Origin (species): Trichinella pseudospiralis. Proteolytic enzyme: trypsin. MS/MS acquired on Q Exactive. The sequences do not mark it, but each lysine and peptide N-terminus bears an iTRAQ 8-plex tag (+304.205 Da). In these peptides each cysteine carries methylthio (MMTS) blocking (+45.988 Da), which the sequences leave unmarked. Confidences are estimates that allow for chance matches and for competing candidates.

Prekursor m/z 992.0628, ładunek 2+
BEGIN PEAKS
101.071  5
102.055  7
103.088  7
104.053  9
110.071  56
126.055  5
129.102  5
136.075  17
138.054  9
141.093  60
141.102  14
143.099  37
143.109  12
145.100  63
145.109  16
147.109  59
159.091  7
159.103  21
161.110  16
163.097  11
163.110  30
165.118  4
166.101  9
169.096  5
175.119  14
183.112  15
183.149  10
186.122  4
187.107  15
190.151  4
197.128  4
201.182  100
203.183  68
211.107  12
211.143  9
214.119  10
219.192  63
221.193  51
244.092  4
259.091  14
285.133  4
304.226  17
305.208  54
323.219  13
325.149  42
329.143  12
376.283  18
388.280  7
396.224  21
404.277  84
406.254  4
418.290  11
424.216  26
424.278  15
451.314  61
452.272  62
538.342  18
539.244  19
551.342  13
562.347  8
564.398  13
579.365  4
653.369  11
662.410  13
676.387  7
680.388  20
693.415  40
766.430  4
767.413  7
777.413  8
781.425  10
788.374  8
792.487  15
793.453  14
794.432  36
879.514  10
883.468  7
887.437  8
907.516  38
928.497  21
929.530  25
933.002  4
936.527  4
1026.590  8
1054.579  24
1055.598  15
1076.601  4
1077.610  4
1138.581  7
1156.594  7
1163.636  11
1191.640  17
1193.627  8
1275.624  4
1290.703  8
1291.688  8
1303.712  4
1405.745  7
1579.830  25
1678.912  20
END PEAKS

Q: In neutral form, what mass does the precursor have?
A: 1982.111 Da, where the mass equals 2 times (m/z − 1.00728).

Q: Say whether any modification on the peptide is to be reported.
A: No modifications to list.

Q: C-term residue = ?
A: Lysine (K)

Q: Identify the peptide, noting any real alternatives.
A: VFENLFHVNQK
Estimated confidence: 0.99

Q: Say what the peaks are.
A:
101.07: imm. Q
102.06: imm. E
110.07: imm. H
305.21: tag ion
376.28: a1
404.28: b1
451.31: y1
551.34: b2
562.35: y2-NH3
579.37: y2
676.39: y3-NH3
680.39: b3
693.42: y3
766.43: a4
777.41: b4-NH3
781.43: y10-H2O 2+
792.49: y4
794.43: b4
879.51: a5
907.52: b5
929.53: y5
1026.59: a6
1054.58: b6
1076.60: y6
1077.61: y6 iso1
1163.64: a7
1191.64: b7
1290.70: b8
1303.71: y8
1579.83: y10

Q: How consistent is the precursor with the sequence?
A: Taking 992.0672 as the calculated m/z, the error equals -4.5 ppm.

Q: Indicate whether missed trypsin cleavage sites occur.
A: It has none.